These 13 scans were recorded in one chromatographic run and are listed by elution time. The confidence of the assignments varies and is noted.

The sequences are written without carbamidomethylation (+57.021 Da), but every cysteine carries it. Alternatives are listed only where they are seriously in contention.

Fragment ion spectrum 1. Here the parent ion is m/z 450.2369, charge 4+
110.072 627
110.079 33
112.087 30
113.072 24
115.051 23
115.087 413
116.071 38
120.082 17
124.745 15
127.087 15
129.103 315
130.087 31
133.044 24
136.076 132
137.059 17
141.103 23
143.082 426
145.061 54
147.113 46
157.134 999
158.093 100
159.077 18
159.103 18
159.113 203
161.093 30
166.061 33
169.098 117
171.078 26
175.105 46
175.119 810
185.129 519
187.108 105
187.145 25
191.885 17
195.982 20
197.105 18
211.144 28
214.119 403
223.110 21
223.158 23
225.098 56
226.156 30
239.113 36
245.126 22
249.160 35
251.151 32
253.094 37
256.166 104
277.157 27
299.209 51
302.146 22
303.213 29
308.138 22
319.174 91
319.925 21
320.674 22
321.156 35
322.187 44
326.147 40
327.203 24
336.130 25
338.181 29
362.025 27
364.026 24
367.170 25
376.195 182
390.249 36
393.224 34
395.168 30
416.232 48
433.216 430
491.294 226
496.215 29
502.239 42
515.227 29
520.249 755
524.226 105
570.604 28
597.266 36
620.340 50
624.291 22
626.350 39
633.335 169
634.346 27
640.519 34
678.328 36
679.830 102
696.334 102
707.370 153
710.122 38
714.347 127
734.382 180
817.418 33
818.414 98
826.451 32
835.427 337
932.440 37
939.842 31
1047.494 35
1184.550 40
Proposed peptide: LAAAIHDRDQSETSKR
Estimated confidence: almost certain, 99%
Modified residues: none; Chemical formula: C73H124N26O27; Monoisotopic mass: 1796.9129 Da
Matched peaks: {"y1 +R": 175.119, "y2 +K": 303.213, "y3 +S": 390.249, "y4 +T": 491.294, "y5 +E": 620.340, "y6 +S": 707.370, "y7 +Q": 835.427, "y11++": 679.830, "b2 +LA": 185.129, "b3 +A": 256.166, "b4 +A": 327.203, "y1-NH3": 158.093, "y7-H2O": 817.418, "y8-H2O": 932.440, "b8-NH3++": 416.232, "b13-NH3++": 696.334, "a2": 157.134, "a4": 299.209, "internal AA-CO": 115.087, "internal AA": 143.082, "internal AAA": 214.119, "internal IH-CO": 223.158, "internal HD-CO": 225.098, "internal IH": 251.151, "internal HD": 253.094, "internal AIH": 322.187, "internal AAIH": 393.224, "internal HDRD": 524.226, "imm(H)": 110.072, "imm(R-NH3)": 112.087}

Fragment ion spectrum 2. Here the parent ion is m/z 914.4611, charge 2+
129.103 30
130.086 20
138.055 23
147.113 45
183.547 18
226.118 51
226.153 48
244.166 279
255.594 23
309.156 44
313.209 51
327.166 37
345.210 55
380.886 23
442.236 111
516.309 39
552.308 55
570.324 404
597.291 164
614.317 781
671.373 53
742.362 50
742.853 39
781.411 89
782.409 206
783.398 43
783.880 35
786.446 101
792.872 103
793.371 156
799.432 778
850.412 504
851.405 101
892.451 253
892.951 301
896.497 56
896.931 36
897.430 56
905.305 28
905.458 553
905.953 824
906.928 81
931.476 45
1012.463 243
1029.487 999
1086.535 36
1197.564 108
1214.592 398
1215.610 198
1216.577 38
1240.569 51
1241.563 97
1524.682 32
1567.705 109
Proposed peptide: RRWDQTADQTPGATPK
Estimated confidence: almost certain, 99%
Modified residues: none; Chemical formula: C77H122N26O26; Monoisotopic mass: 1826.9024 Da
Matched peaks: {"y1 +K": 147.113, "y2 +P": 244.166, "y3 +T": 345.210, "y6 +PGA": 570.324, "y7 +T": 671.373, "y8 +Q": 799.432, "y11 +TAD": 1086.535, "y12 +Q": 1214.592, "b2 +RR": 313.209, "b4 +WD": 614.317, "b8": 1029.487, "b14++": 792.872, "y1-H2O": 129.103, "y1-NH3": 130.086, "y2-H2O": 226.153, "y6-H2O": 552.308, "y8-H2O": 781.411, "y8-NH3": 782.409, "y12-NH3": 1197.564, "b4-NH3": 597.291, "b7-NH3": 897.430, "b8-NH3": 1012.463, "b10-H2O": 1240.569, "b10-NH3": 1241.563, "b14-NH3": 1567.705, "b14-H2O++": 783.880, "prec-H2O++": 905.458, "prec-NH3++": 905.953, "internal PGA": 226.118, "internal QTP-H2O": 309.156, "internal QTP": 327.166, "b14++ isotope": 793.371}

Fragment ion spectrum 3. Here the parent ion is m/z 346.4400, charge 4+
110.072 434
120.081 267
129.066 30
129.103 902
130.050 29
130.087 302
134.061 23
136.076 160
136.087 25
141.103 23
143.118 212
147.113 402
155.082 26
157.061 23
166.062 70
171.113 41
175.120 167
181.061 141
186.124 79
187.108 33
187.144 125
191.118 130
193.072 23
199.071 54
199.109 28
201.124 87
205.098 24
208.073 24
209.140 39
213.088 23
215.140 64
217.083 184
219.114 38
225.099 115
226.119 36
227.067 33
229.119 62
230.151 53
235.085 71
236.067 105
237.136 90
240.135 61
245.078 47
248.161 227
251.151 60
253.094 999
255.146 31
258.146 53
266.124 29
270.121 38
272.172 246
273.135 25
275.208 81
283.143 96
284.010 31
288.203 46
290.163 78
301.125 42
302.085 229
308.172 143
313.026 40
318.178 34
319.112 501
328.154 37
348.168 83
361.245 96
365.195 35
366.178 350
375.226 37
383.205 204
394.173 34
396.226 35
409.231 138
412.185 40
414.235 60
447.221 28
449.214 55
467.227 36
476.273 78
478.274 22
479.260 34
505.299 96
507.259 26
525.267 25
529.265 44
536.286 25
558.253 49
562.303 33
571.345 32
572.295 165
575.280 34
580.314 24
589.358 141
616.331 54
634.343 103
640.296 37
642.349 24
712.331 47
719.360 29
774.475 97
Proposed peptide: DHIQN[+0.9840]GKLDLTK
Estimated confidence: more likely than not, 75%
Next best: DHIQNGKLDLTK at M+1 (less likely, 5%); DHIQ[+0.9840]NGKLDLTK (less likely, 5%)
Matched peaks (best match): {"y1 +K": 147.113, "y2 +T": 248.161, "y3 +L": 361.245, "y4 +D": 476.273, "y5 +L": 589.358, "y7 +GK": 774.475, "y9++++ +QN[+0.9840]": 255.146, "b2 +DH": 253.094, "b3 +I": 366.178, "y1-H2O": 129.103, "y1-NH3": 130.087, "y2-H2O": 230.151, "y5-H2O": 571.345, "b2-H2O": 235.085, "b3-H2O": 348.168, "a2": 225.099, "internal N[+0.9840]GKL": 414.235, "imm(H)": 110.072}

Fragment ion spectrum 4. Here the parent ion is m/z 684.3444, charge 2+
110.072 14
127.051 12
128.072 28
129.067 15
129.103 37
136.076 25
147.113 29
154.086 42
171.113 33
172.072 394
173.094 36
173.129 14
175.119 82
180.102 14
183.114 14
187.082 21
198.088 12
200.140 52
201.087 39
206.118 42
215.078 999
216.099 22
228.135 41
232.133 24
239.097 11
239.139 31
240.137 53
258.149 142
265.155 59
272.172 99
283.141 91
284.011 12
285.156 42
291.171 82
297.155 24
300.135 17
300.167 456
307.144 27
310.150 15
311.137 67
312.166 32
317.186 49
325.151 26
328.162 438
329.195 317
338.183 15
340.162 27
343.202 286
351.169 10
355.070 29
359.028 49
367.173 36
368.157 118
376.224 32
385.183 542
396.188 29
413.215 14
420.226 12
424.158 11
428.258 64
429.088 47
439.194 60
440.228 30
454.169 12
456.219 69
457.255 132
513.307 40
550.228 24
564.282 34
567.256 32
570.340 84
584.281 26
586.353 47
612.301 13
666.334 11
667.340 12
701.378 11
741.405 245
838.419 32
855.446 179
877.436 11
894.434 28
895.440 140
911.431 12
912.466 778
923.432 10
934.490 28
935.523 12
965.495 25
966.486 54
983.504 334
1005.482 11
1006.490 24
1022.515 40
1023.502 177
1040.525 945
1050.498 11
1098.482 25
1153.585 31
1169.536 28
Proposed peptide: [+43.0058]-GNLGAGNGNLQGPR
Estimated confidence: almost certain, 99%
Modified residues: carbamylation on the N-terminus; Chemical formula: C54H90N22O20; Monoisotopic mass: 1366.6702 Da
Matched peaks: {"y1 +R": 175.119, "y2 +P": 272.172, "y3 +G": 329.195, "y4 +Q": 457.255, "y5 +L": 570.340, "y7 +GN": 741.405, "y8 +N": 855.446, "y9 +G": 912.466, "y10 +A": 983.504, "y11 +G": 1040.525, "b2 +[+43.0058]-GN": 215.078, "b3 +L": 328.162, "b4 +G": 385.183, "b5 +A": 456.219, "b10": 911.431, "y3-NH3": 312.166, "y4-NH3": 440.228, "y8-NH3": 838.419, "y9-NH3": 895.440, "y10-NH3": 966.486, "y11-NH3": 1023.502, "b3-H2O": 310.150, "b3-NH3": 311.137, "b4-H2O": 367.173, "b4-NH3": 368.157, "b5-NH3": 439.194, "a2": 187.082, "a3": 300.167, "internal GA": 129.067, "internal LG": 171.113, "internal GN": 172.072, "internal NL-CO": 200.140, "internal NL": 228.135, "internal QGP": 283.141, "internal NLG": 285.156, "internal GNLQ": 413.215}

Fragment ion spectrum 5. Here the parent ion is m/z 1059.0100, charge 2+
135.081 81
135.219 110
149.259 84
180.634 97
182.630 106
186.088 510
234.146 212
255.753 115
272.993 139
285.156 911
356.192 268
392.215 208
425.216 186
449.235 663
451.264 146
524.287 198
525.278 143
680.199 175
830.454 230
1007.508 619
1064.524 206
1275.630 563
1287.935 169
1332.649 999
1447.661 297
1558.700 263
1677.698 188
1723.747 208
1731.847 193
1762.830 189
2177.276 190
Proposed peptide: NAVASVQN[+0.9840]GPGGGPSSSSIGSASK
Estimated confidence: highly likely, 90%
Modified residues: deamidation on N8; Chemical formula: C85H141N27O36; Monoisotopic mass: 2116.0033 Da
Matched peaks: {"y2 +SK": 234.146, "y4 +SA": 392.215, "y5 +G": 449.235, "y11": 1007.508, "y12 +G": 1064.524, "y15 +PGG": 1275.630, "y16 +G": 1332.649, "y17 +N[+0.9840]": 1447.661, "b2 +NA": 186.088, "b3 +V": 285.156, "b4 +A": 356.192, "y18-NH3": 1558.700, "b5-H2O": 425.216, "b6-H2O": 524.287}

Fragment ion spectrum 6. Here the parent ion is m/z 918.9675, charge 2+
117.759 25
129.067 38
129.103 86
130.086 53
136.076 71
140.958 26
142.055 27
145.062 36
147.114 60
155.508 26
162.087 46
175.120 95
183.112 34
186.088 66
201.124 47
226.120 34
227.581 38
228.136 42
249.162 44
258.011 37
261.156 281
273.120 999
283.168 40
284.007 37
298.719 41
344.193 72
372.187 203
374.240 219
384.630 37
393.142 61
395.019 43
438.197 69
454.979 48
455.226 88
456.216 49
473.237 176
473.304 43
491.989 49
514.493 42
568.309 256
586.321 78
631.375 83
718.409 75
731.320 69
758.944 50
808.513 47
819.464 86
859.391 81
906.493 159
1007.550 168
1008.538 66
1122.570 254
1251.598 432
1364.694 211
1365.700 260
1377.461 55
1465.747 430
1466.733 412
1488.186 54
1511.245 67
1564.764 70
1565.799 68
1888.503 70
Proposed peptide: SGQVTLEDTSTSGTVINK
Estimated confidence: almost certain, 99%
Modified residues: none; Chemical formula: C75H129N21O32; Monoisotopic mass: 1835.9113 Da
Matched peaks: {"y1 +K": 147.114, "y2 +N": 261.156, "y3 +I": 374.240, "y4 +V": 473.304, "y6 +GT": 631.375, "y7 +S": 718.409, "y8 +T": 819.464, "y9 +S": 906.493, "y10 +T": 1007.550, "y11 +D": 1122.570, "y12 +E": 1251.598, "y13 +L": 1364.694, "y14 +T": 1465.747, "b2 +SG": 145.062, "b3 +Q": 273.120, "b4 +V": 372.187, "b5 +T": 473.237, "b6 +L": 586.321, "y1-H2O": 129.103, "y1-NH3": 130.086, "b5-H2O": 455.226, "b5-NH3": 456.216, "b6-H2O": 568.309, "a4": 344.193, "internal VT-H2O": 183.112, "internal GQ": 186.088, "internal VT": 201.124, "internal QV": 228.136, "y13 isotope": 1365.700}

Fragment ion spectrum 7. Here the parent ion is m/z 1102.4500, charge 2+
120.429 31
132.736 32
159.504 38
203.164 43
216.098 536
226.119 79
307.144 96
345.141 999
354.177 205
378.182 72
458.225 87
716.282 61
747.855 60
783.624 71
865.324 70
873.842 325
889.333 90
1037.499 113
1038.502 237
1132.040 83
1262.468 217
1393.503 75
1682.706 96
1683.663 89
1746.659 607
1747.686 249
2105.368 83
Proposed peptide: SQEIPQQMNGSDCGM[+15.9949]FACK
Estimated confidence: highly likely, 90%
Modified residues: oxidation on M15; Chemical formula: C87H138N26O33S4; Monoisotopic mass: 2202.8802 Da
Matched peaks: {"y2 +CK": 307.144, "y3 +A": 378.182, "y7": 889.333, "y11": 1262.468, "y12 +M": 1393.503, "y15 +PQQ": 1746.659, "y15++": 873.842, "b2 +SQ": 216.098, "b3 +E": 345.141, "b4 +I": 458.225, "y15-NH3++": 865.324, "internal PQ": 226.119, "internal PQQ": 354.177}

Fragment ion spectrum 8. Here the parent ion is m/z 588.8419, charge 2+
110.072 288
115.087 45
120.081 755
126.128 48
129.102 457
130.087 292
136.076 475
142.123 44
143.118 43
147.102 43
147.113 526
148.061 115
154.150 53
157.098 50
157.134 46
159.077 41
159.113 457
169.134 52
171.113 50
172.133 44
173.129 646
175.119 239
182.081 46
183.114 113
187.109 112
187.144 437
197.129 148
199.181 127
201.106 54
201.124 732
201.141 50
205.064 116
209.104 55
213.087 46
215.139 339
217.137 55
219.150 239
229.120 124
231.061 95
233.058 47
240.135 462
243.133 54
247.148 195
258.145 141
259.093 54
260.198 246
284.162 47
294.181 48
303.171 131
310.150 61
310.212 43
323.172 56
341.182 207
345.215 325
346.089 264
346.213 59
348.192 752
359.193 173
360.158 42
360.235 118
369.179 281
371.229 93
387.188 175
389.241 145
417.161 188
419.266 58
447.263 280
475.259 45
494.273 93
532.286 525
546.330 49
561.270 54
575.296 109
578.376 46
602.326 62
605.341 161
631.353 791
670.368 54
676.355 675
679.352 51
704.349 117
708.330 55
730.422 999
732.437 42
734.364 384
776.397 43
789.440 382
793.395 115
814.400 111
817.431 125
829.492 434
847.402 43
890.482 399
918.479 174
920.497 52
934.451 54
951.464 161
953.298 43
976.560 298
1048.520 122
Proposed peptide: SLFVVVGDRGK
Estimated confidence: almost certain, 99%
Modified residues: none; Chemical formula: C53H89N15O15; Monoisotopic mass: 1175.6663 Da
Matched peaks: {"y1 +K": 147.113, "y3 +RG": 360.235, "y4 +D": 475.259, "y5 +G": 532.286, "y6 +V": 631.353, "y7 +V": 730.422, "y8 +V": 829.492, "y9 +F": 976.560, "b2 +SL": 201.124, "b3 +F": 348.192, "b4 +V": 447.263, "b5 +V": 546.330, "y1-H2O": 129.102, "y1-NH3": 130.087, "y2-NH3": 187.109, "b2-H2O": 183.114, "a2": 173.129, "a4": 419.266, "internal FVV": 346.213, "imm(F)": 120.081}

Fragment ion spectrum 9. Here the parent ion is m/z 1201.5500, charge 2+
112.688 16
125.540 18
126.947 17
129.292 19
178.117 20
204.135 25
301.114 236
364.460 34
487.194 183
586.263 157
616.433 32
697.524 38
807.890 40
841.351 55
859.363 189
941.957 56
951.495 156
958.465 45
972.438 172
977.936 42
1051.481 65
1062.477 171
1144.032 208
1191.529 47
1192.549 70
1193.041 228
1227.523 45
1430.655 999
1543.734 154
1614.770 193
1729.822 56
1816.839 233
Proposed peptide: DGQWVSDALPAAEGGSRDQEEGK
Estimated confidence: almost certain, 99%
Modified residues: none; Chemical formula: C99H152N30O40; Monoisotopic mass: 2401.0782 Da
Matched peaks: {"y2 +GK": 204.135, "y10": 1062.477, "y11 +E": 1191.529, "y14 +PAA": 1430.655, "y15 +L": 1543.734, "y16 +A": 1614.770, "y16++": 807.890, "y17 +D": 1729.822, "y18 +S": 1816.839, "y19++ +V": 958.465, "y20++ +W": 1051.481, "y22++ +GQ": 1144.032, "b3 +DGQ": 301.114, "b4 +W": 487.194, "b5 +V": 586.263, "b8 +SDA": 859.363, "b9 +L": 972.438, "b8-H2O": 841.351, "prec-H2O++": 1192.549, "prec-NH3++": 1193.041}

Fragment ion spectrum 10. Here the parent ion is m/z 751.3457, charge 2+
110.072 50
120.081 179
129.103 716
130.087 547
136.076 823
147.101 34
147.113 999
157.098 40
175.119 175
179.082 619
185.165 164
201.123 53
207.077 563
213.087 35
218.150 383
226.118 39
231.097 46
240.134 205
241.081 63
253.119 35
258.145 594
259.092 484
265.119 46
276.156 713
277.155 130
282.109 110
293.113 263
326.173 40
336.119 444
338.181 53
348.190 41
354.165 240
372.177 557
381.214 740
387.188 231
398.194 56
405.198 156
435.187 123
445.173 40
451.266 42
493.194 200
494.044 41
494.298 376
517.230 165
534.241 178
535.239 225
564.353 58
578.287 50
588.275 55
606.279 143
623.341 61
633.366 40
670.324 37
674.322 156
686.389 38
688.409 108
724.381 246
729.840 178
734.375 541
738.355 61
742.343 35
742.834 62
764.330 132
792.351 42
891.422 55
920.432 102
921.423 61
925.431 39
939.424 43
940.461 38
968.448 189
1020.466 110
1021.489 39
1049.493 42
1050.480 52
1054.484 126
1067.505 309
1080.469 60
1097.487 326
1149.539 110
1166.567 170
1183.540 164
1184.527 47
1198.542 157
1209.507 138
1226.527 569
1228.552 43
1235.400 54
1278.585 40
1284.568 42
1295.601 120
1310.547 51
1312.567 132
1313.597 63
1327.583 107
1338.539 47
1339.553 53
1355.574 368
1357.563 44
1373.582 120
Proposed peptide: [+43.0058]-YEVFRTEEEEK
Estimated confidence: almost certain, 99%
Modified residues: carbamylation on the N-terminus; Chemical formula: C65H96N16O25; Monoisotopic mass: 1500.6733 Da
Matched peaks: {"y1 +K": 147.113, "y2 +E": 276.156, "y3 +E": 405.198, "y4 +E": 534.241, "y6 +TE": 764.330, "y7 +R": 920.432, "y8 +F": 1067.505, "y9 +V": 1166.567, "y10 +E": 1295.601, "b1 +[+43.0058]-Y": 207.077, "b2 +E": 336.119, "b3 +V": 435.187, "b5 +FR": 738.355, "b7 +TE": 968.448, "b8 +E": 1097.487, "b9 +E": 1226.527, "b10 +E": 1355.574, "y1-H2O": 129.103, "y1-NH3": 130.087, "y2-H2O": 258.145, "y3-H2O": 387.188, "y8-H2O": 1049.493, "y8-NH3": 1050.480, "y9-NH3": 1149.539, "y10-NH3": 1278.585, "b8-NH3": 1080.469, "b9-NH3": 1209.507, "b10-NH3": 1338.539, "a1": 179.082, "a9": 1198.542, "a10": 1327.583, "prec-H2O++": 742.343, "prec-NH3++": 742.834, "internal TE-H2O": 213.087, "internal TE": 231.097, "internal EE-H2O": 241.081, "internal EE": 259.092, "imm(F)": 120.081, "imm(Y)": 136.076, "b10-NH3 isotope": 1339.553}

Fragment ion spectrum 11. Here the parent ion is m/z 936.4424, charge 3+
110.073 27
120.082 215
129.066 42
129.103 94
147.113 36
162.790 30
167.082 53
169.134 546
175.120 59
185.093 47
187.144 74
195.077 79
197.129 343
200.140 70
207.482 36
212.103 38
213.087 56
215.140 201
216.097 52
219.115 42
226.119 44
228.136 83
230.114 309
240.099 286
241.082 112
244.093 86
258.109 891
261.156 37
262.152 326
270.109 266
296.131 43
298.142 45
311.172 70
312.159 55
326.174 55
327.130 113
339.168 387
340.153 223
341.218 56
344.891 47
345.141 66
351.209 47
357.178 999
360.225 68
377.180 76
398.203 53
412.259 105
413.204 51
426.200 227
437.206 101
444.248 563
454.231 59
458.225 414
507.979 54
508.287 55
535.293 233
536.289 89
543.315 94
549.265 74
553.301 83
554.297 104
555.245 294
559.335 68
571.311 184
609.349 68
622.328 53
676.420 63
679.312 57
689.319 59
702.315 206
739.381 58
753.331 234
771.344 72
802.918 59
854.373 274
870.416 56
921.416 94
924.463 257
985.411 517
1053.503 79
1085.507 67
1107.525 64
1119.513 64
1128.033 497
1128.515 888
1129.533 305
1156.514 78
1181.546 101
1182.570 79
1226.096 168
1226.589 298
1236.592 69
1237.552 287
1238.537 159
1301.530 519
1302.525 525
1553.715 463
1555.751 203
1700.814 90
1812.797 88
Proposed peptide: QEVPVPGDGVEFPSSTGAEGQTGHPAEK
Estimated confidence: highly likely, 90%
Modified residues: none; Chemical formula: C120H183N33O45; Monoisotopic mass: 2806.3046 Da
Matched peaks: {"y1 +K": 147.113, "y4 +PAE": 444.248, "y7 +TGH": 739.381, "y9 +GQ": 924.463, "y10 +E": 1053.503, "y12 +GA": 1181.546, "y16": 1553.715, "y17 +F": 1700.814, "y23++": 1128.033, "y25++ +PV": 1226.096, "b2 +QE": 258.109, "b3 +V": 357.178, "b4 +P": 454.231, "b5 +V": 553.301, "b11": 1107.525, "y1-H2O": 129.103, "y18-NH3": 1812.797, "y23-NH3++": 1119.513, "b2-H2O": 240.099, "b2-NH3": 241.082, "b3-H2O": 339.168, "b3-NH3": 340.153, "b4-NH3": 437.206, "b5-H2O": 535.293, "b12-H2O": 1236.592, "b12-NH3": 1237.552, "a2": 230.114, "internal PGD": 270.109, "internal PAE": 298.142, "internal EVP": 326.174, "internal PGDG": 327.130, "internal PGDGV": 426.200, "internal PGDGVE": 555.245, "imm(H)": 110.073, "imm(F)": 120.082, "y25++ isotope": 1226.589}

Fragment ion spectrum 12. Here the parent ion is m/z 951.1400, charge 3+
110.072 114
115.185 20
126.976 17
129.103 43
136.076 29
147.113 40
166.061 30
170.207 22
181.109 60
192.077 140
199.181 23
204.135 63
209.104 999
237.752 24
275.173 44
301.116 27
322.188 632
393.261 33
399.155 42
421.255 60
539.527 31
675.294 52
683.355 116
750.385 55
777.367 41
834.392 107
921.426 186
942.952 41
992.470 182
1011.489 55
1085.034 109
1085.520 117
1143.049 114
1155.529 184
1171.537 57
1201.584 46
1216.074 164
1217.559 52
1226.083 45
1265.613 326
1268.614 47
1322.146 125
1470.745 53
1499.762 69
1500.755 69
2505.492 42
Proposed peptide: AHIVFDFHQAADGIQEQQRQEQAGK
Estimated confidence: highly likely, 90%
Modified residues: none; Chemical formula: C123H187N39O40; Monoisotopic mass: 2850.3798 Da
Matched peaks: {"y1 +K": 147.113, "y2 +G": 204.135, "y3 +A": 275.173, "y10": 1201.584, "y13 +GIQ": 1499.762, "y13++": 750.385, "y17++": 942.952, "y18++ +H": 1011.489, "y19++ +F": 1085.034, "y21++ +FD": 1216.074, "y22++ +V": 1265.613, "y23++ +I": 1322.146, "b2 +AH": 209.104, "b3 +I": 322.188, "b4 +V": 421.255, "b6 +FD": 683.355, "y1-H2O": 129.103, "a2": 181.109, "a4": 393.261, "imm(H)": 110.072, "y13 isotope": 1500.755}

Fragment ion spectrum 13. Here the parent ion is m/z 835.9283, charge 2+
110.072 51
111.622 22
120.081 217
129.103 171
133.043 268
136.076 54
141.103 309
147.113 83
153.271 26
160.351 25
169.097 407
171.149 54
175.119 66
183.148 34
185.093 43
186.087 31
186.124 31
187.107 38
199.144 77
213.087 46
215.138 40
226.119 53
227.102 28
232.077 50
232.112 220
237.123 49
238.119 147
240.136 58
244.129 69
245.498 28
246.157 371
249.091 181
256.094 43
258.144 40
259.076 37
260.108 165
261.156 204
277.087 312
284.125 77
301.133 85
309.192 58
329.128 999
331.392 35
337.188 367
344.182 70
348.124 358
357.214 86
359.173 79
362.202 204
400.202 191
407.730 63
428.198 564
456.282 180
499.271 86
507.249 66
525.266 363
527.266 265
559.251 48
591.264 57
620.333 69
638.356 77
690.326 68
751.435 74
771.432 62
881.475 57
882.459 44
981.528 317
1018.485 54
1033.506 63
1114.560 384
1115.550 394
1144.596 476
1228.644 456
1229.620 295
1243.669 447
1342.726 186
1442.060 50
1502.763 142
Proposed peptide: PACVVYTELLYTNK
Estimated confidence: almost certain, 99%
Modified residues: only the fixed ones; Chemical formula: C76H119N17O23S; Monoisotopic mass: 1669.8385 Da
Matched peaks: {"y1 +K": 147.113, "y2 +N": 261.156, "y3 +T": 362.202, "y4 +Y": 525.266, "y5 +L": 638.356, "y6 +L": 751.435, "y8 +TE": 981.528, "y9 +Y": 1144.596, "y10 +V": 1243.669, "y11 +V": 1342.726, "y12 +C": 1502.763, "b2 +PA": 169.097, "b3 +C": 329.128, "b4 +V": 428.198, "b5 +V": 527.266, "b6 +Y": 690.326, "b9 +TEL": 1033.506, "y1-H2O": 129.103, "y2-NH3": 244.129, "y5-H2O": 620.333, "a2": 141.103, "a3": 301.133, "a4": 400.202, "a5": 499.271, "internal VV-CO": 171.149, "internal VV": 199.144, "internal AC": 232.077, "internal CV-CO": 232.112, "internal CV": 260.108, "internal TEL": 344.182, "internal CVV": 359.173, "internal YTEL": 507.249, "imm(C(cam))": 133.043, "imm(Y)": 136.076}

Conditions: Taxon: Homo sapiens. The sample: strain: HEK293T; material: cells; method: Q Exactive, data-dependent MS/MS. The proteins were cleaved with trypsin. The experiment used HCD for fragmentation.